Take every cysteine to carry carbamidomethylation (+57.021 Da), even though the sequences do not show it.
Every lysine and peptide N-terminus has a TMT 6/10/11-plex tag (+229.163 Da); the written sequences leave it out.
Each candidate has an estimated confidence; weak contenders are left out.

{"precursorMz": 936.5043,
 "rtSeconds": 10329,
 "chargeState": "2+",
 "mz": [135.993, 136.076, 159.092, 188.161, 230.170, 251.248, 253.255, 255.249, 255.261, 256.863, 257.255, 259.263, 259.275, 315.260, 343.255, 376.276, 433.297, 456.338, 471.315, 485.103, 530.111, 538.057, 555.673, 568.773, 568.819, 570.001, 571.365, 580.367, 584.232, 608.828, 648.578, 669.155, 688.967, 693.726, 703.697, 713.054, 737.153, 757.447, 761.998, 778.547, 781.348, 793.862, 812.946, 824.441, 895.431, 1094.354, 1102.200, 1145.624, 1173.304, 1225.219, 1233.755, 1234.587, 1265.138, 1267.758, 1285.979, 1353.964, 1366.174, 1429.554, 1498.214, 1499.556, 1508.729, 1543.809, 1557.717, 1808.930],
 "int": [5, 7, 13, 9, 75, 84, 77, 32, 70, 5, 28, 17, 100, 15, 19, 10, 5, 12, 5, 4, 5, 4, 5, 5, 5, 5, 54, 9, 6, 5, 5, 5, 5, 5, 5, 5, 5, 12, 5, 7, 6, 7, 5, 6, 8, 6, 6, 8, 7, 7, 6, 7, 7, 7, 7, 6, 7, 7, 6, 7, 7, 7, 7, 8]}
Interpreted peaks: y1 +K 376.276 | y2 +G 433.297 | y3 +F 580.367 | y5 +ED 824.441 | b1 +I 343.255 | b2 +L 456.338 | b3 +D 571.365 | b4 +W 757.447 | a1 315.260 | imm Y 136.076 | imm W 159.092 | whole tag 230.170
Top candidate: ILDWYQEDFGK
Conf.: 0.99
Also possible: -
PTMs: only the fixed ones
Calculated monoisotopic mass: 1870.9871 Da
Precursor mass error: +3.7 ppm
Cleavages seen: 8 of 10
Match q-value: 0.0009
Protein match: DEP domain-containing protein (MGAL_10B033962, A0A8B6E0F9)
Protein positions: 467-477

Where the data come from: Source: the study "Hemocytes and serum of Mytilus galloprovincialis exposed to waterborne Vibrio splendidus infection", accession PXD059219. The sample was prepared from Mytilus galloprovincialis. Experimental condition: run type: fraction series; material: hemocytes; tmt mix: 5 control and 5 Vibrio splendidus infected pools; fraction: high pH fraction 6. Enzyme used for proteolysis: trypsin. The instrument was LTQ Orbitrap Elite.